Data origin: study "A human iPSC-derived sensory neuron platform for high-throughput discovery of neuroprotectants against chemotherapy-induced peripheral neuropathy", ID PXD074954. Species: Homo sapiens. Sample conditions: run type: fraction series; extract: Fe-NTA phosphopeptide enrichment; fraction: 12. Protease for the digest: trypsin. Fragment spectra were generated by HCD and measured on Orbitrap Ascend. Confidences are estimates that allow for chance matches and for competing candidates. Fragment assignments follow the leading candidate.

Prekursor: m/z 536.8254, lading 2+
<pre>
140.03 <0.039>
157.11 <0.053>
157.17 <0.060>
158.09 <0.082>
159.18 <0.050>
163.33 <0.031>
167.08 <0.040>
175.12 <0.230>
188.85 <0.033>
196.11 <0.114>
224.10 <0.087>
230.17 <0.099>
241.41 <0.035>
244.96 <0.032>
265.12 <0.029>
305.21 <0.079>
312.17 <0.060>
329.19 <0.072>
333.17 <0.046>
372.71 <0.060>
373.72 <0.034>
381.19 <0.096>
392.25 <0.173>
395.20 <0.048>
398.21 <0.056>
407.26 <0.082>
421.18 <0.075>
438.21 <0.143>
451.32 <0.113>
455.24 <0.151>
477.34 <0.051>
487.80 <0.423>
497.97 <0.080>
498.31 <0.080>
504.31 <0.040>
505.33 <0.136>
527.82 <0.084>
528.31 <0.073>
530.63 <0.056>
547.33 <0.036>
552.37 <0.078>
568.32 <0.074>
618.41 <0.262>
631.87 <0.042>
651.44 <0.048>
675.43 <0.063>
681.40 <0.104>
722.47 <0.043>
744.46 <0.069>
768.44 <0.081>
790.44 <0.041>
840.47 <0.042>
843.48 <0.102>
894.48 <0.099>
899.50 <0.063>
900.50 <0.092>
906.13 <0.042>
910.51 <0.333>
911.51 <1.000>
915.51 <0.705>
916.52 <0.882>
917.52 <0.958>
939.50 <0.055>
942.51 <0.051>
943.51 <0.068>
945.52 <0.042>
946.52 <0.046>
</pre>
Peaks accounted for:
y1 +R 175.12
y3 +PG 329.19
y4 +S[Dehydrated] 398.21
y5 +G 455.24
y6 +I 568.32
y7 +L 681.40
b1 +[TMTpro]-S 392.25
b2 +L 505.33
b3 +I 618.41
b4 +G 675.43
b5 +S[Dehydrated] 744.46
y1-H2O 157.11
y1-NH3 158.09
y3-NH3 312.17
y4-NH3 381.19
y5-NH3 438.21
a2 477.34
parent-H2O++ 527.82
parent-NH3++ 528.31
int(GS[Dehydrated]P) 224.10
tag ion 305.21
Candidate sequences:
1. [TMTpro]-SLIGS[Dehydrated]PGR (high)
Modified residues: a TMTpro tag on the N-terminus and dehydration on S5 | Calculated monoisotopic mass: 1071.6361 Da | Precursor mass error: +0.1 ppm | Share of listed intensity explained: 25% | Cleavages seen: 6 of 7 | Source protein: Nuclear receptor corepressor 2 (NCOR2, Q9Y618) | Protein positions: 1475-1482 | Taxon: Homo sapiens